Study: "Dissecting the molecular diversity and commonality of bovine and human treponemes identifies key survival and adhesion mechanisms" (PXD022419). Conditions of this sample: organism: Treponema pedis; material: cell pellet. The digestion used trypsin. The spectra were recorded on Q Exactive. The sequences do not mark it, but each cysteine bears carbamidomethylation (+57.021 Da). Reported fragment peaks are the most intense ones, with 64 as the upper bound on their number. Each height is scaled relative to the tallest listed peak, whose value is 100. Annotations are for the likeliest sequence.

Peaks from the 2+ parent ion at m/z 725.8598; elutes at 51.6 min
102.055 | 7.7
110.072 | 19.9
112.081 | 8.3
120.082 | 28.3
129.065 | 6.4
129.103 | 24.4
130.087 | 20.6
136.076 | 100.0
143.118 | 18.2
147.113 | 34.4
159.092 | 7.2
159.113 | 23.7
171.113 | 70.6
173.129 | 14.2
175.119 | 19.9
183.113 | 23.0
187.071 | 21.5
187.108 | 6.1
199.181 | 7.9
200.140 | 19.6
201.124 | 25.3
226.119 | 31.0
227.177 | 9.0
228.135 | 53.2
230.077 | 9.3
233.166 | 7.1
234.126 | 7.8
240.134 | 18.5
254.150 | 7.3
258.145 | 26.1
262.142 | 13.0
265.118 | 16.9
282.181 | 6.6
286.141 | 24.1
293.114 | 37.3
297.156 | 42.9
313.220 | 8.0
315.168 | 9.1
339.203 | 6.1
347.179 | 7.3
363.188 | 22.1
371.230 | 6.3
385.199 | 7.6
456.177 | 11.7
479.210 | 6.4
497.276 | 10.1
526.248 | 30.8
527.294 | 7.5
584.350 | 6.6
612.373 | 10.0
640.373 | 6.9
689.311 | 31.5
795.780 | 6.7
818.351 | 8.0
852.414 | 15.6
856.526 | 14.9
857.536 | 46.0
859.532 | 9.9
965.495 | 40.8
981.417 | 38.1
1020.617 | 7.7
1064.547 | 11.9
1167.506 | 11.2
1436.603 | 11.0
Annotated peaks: y1 (147.113) | y2 (262.142) | y3 (363.188) | y4 (526.248) | y5 (689.311) | y6 (818.351) | y7 (981.417) | y9 (1167.506) | b2 (171.113) | b4 (371.230) | y1-H2O (129.103) | y1-NH3 (130.087) | a2 (143.118) | int GLS-H2O (240.134) | int GLS (258.145) | int YEY (456.177) | int SVYE (479.210) | immonium E (102.055) | immonium Y (136.076)
Top hit: LGLSVYEYYTDK - 99%
Modifications: none
Monoisotopic mass: 1449.7028 Da
Mass error: +1.6 ppm
Matched intensity: 41%
Bond coverage: 10 of 11
Protein: Coenzyme A disulfide reductase (TPE_2679, S6A585)
Measured neutral mass: 1449.705 Da